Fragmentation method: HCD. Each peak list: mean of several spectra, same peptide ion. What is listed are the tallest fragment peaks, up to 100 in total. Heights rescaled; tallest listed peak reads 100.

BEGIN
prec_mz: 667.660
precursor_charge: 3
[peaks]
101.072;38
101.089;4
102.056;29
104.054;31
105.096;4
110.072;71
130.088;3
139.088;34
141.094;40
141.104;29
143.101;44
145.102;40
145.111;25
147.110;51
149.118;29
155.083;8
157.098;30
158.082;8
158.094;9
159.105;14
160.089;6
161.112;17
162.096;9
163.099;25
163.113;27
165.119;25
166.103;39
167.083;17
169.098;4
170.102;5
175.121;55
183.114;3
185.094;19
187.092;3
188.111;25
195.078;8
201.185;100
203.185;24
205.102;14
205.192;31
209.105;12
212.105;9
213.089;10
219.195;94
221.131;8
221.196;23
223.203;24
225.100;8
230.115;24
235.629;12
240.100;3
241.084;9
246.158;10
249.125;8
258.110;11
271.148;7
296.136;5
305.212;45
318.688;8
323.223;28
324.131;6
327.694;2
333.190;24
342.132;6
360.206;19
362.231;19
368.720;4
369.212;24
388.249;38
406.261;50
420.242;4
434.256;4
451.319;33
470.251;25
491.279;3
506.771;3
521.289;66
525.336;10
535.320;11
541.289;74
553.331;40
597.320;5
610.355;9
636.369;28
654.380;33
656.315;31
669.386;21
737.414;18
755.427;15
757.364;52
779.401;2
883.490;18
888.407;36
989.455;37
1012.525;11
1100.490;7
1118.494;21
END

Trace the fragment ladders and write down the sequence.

Neutral precursor mass: 1999.958 Da, from m/z 667.660 at charge 3+.

y series, C-terminal end first, starting from the mass of water plus a proton (19.018):
y1 175.121: +156.103 = R
y2 246.158: +71.037 = A
y3 333.190: +87.032 = S
y4 470.251: +137.061 = H
y5 541.289: +71.038 = A
y6 656.315: +115.026 = possibly D
y7 757.364: +101.049 = T
y8 888.407: +131.043 = M
y9 989.455: +101.048 = T
y10 1118.494: +129.039 = E
Last y ion to MH+: 882.47 = an unread stretch

Beginning at a proton (1.007), read the b ions from the N-terminus:
b1 406.261: +405.254 = T with the terminal +304.21
b2 553.331: +147.070 = F
b3 654.380: +101.049 = T
b4 755.427: +101.047 = T
b5 883.490: +128.063 = Q
b6 1012.525: +129.035 = E

Partial sequence: [iTRAQ8plex]-TFTTQETMT<115.026>AHSAR.

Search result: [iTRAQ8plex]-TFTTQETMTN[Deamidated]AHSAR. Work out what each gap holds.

115.026 = N[Deamidated] (calculated 115.027)
Calculated mass 1999.958 Da; observed 1999.958 Da.

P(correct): 0.99
Marked peaks: 541.289 [y(5)] | 110.072 [imm. H] | 175.121 [y(1)] | 757.364 [y(7)] | 406.261 [b(1)] | 305.212 [intact tag] | 553.331 [b(2)] | 101.072 [imm. Q] | 989.455 [y(9)] | 888.407 [y(8)] | 654.380 [b(3)] | 104.054 [imm. M] | 656.315 [y(6)] | 102.056 [imm. E] | 636.369 [b(3)-H2O] | 470.251 [y(4)] | 333.190 [y(3)] | 1118.494 [y(10)] | 737.414 [b(4)-H2O] | 883.490 [b(5)] | 755.427 [b(4)] | 235.629 [y(4)^2] | 1012.525 [b(6)] | 535.320 [b(2)-H2O] | 525.336 [a(2)] | 246.158 [y(2)] | 158.094 [y(1)-NH3] | 1100.490 [y(10)-H2O] | 271.148 [y(5)^2] | 324.131 [internal-N[Deamidated]AH] | 296.136 [internal-AHS]